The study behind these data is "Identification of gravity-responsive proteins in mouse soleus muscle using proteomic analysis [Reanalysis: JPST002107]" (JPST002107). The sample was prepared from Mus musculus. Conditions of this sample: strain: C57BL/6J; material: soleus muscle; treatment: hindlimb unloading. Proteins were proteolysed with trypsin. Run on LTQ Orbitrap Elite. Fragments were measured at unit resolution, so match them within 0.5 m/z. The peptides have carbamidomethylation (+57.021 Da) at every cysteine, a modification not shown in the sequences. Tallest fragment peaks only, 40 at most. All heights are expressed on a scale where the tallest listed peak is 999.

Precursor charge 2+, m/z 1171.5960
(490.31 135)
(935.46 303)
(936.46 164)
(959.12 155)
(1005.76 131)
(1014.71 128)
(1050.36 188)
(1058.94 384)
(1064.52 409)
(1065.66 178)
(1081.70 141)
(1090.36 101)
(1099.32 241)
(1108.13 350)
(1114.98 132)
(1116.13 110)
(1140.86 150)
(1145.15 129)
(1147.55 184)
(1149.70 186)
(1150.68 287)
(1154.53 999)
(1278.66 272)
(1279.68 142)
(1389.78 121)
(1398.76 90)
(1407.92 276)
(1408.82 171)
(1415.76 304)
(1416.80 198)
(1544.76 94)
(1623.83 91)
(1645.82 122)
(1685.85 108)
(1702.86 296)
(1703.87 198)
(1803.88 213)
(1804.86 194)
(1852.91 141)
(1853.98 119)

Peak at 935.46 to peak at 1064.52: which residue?
It works out to 129.06, which fits glutamate (E) (residue mass 129.04).

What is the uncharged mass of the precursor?
2341.177 Da = 2 × (m/z − 1.00728).

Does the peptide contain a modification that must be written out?
No reportable modification.

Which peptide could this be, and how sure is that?
ILAQITGTEHLTESENDNTKK
Chance of being right: 99%
Lower-ranked matches: -

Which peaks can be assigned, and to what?
490.31	y(4)
935.46	y(8)
1064.52	y(9)
1278.66	y(11)
1415.76	y(12)
1544.76	y(13)
1645.82	y(14)
1702.86	y(15)
1803.88	y(16)
959.12	y(17)++
1058.94	y(19)++
1114.98	y(20)++
1407.92	b(13)
1623.83	b(15)
1852.91	b(17)
1147.55	y(10)-H2O
1398.76	y(12)-NH3
1685.85	y(15)-NH3
1389.78	b(13)-H2O
1149.70	a(11)
936.46	y(8) M+1
1065.66	y(9) M+1
1279.68	y(11) M+1
1408.82	b(13) M+1
1416.80	y(12) M+1
1703.87	y(15) M+1
1804.86	y(16) M+1
1853.98	b(17) M+1

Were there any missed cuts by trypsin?
Count: 1. Location: after K20.

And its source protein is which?
PDZ and LIM domain protein 5 (Pdlim5, Q8CI51), residues 285 to 305.

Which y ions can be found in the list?
y4, y8, y9, y11, y12, y13, y14, y15, y16, y17, y19 and y20.